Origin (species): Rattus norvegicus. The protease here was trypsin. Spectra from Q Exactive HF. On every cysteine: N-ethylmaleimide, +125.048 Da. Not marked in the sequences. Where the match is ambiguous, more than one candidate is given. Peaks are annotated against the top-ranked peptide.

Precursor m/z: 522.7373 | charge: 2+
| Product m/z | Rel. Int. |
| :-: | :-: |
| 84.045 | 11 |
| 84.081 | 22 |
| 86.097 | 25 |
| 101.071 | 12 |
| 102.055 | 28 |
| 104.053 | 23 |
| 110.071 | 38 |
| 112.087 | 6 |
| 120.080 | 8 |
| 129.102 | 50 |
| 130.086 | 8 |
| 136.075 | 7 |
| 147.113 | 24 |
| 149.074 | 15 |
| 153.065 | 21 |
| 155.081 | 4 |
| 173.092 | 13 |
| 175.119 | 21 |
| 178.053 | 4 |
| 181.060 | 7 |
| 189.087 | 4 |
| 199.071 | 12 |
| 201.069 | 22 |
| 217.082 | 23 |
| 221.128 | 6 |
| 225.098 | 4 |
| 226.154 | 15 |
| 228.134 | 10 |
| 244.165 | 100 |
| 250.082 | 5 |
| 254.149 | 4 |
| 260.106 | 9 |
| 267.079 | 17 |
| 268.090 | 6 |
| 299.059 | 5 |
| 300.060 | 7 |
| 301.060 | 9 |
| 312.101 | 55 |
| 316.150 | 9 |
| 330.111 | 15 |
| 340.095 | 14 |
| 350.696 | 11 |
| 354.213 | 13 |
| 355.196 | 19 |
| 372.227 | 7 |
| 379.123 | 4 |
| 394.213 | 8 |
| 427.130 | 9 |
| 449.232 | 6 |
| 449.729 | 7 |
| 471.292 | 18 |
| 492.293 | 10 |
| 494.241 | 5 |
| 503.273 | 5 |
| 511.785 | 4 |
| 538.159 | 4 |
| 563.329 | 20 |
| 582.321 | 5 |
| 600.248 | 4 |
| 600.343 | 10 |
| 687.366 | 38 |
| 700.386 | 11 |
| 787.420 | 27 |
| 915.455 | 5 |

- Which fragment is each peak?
  147.113 is y1, 244.165 is y2, 372.227 is y3, 471.292 is y4, 687.366 is y6, 129.102 is y1-H2O, 130.086 is y1-NH3, 226.154 is y2-H2O, 354.213 is y3-H2O, 355.196 is y3-NH3, 582.321 is y5-H2O, 340.095 is b2-H2O, 427.130 is b3-H2O, 102.055 is a1, 330.111 is a2, 316.150 is internal-SEV, 84.045 is imm(E-H2O), 84.081 is imm(K-NH3), 101.071 is imm(Q)

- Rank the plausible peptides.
  ECSEVQPK (high, 99%)

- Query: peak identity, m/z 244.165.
  The signal at m/z 244.165 corresponds to y2, namely the last 2 residues (PK), charge 1+.

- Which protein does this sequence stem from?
  NADH dehydrogenase [ubiquinone] 1 alpha subcomplex subunit 2 (Ndufa2, D3ZS58), residues 56 to 63.

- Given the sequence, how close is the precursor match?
  m/z calculated: 522.7370. Resulting error: +0.7 ppm.